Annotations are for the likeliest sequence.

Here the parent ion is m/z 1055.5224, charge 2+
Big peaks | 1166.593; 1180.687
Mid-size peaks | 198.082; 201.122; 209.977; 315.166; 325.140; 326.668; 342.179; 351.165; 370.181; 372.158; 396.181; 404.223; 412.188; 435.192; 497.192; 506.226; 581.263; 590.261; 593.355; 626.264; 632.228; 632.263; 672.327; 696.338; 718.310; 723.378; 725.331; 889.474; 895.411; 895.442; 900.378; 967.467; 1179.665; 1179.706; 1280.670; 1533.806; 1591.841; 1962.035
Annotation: {"y11": 1166.59, "y6": 723.38, "a2": 201.12, "b9": 718.31, "y8": 895.44, "b5-H2O": 412.19}
Peptide call: VEGGSSGSGLLTVAGDGSYQLR - 60%; other - 40%
Measured neutral mass: 2109.030 Da

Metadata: The peptides result from digestion with trypsin. Instrument | impact II.